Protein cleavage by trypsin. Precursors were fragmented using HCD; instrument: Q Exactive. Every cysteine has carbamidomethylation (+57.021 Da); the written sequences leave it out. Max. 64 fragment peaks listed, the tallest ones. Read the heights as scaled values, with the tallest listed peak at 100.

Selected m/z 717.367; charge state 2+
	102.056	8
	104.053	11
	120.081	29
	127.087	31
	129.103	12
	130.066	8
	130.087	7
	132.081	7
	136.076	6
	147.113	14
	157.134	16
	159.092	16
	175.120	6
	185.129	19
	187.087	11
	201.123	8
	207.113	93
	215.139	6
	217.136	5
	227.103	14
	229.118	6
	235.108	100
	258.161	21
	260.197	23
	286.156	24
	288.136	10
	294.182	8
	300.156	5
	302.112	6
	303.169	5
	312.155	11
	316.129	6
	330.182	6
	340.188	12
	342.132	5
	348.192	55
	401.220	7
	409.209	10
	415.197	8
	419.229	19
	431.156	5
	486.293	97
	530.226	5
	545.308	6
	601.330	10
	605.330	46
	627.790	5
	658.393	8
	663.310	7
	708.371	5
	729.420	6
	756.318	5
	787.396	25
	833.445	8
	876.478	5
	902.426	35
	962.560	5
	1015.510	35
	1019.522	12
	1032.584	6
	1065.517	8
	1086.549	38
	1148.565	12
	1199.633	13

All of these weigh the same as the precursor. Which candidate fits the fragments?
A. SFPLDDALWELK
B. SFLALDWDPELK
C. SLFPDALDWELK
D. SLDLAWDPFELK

Candidate B, SFLALDWDPELK. The counts of b and y ions that match are 4 for A, 11 for B, 5 for C and 3 for D.

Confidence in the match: firm
Explained peaks:
- y1, 147.113
- y2, 260.197
- y4, 486.293
- y6, 787.396
- y7, 902.426
- y8, 1015.510
- y9, 1086.549
- y10, 1199.633
- b2, 235.108
- b3, 348.192
- b4, 419.229
- y1-H2O, 129.103
- y1-NH3, 130.087
- b3-H2O, 330.182
- b4-H2O, 401.220
- a2, 207.113
- p-H2O++, 708.371
- internal LA-CO, 157.134
- internal LA, 185.129
- internal LD-CO, 201.123
- internal PE, 227.103
- internal LD, 229.118
- internal ALD, 300.156
- internal DW, 302.112
- internal PEL, 340.188
- internal DPE, 342.132
- internal LDW, 415.197
- internal LDWD, 530.226
- imm(E), 102.056
- imm(F), 120.081
- imm(W), 159.092